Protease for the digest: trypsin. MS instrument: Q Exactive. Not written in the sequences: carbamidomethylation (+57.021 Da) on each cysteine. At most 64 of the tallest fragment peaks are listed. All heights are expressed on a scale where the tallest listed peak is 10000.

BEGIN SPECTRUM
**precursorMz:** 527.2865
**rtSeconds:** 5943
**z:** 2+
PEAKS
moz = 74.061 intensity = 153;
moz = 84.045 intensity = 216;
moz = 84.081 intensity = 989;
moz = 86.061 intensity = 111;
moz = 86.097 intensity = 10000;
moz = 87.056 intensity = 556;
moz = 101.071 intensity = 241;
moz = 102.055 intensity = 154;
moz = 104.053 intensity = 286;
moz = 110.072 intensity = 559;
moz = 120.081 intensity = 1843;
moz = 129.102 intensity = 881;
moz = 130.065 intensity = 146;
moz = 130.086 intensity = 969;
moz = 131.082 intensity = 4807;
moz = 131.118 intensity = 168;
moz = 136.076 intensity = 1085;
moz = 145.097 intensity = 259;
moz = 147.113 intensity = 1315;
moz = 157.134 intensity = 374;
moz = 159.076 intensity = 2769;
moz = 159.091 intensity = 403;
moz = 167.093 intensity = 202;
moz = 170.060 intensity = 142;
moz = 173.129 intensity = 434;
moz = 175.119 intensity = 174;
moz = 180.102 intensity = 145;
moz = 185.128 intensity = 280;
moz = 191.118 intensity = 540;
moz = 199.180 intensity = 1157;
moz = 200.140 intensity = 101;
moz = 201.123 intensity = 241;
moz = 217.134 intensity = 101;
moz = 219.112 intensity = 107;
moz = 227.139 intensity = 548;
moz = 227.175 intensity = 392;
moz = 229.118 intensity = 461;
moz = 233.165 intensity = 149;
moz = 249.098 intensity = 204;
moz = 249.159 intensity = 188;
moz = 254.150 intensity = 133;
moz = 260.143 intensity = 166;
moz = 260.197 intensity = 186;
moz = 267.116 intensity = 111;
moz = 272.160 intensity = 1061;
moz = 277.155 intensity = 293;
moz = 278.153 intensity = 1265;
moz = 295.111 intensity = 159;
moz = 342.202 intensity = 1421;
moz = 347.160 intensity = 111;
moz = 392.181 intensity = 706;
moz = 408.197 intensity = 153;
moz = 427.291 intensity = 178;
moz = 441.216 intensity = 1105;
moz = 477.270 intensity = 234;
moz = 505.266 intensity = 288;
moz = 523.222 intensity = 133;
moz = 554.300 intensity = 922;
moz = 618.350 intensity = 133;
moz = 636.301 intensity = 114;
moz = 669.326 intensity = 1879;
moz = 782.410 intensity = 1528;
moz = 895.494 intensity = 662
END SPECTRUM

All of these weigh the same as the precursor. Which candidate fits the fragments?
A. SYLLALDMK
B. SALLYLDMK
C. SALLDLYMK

Option C. Count the b and y ions that match: 3 for A, 7 for B and 9 for C.

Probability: 0.99
Explained peaks: 86.097 = imm(L/I) | 131.082 = a2 | 159.076 = b2 | 669.326 = y5 | 782.410 = y6 | 342.202 = int. LLD | 147.113 = y1 | 278.153 = y2 | 199.180 = int. LL-CO | 441.216 = y3 | 136.076 = imm(Y) | 272.160 = b3 | 84.081 = imm(K-NH3) | 130.086 = y1-NH3 | 554.300 = y4 | 129.102 = y1-H2O | 392.181 = int. DLY | 895.494 = y7 | 229.118 = int. LD | 227.175 = int. LL | 157.134 = int. AL-CO | 277.155 = int. LY | 505.266 = int. LDLY | 104.053 = imm(M) | 185.128 = int. AL | 201.123 = int. LD-CO | 249.159 = int. LY-CO | 260.143 = y2-H2O | 295.111 = int. YM | 408.197 = int. LYM | 523.222 = int. DLYM | 254.150 = b3-H2O | 267.116 = int. YM-CO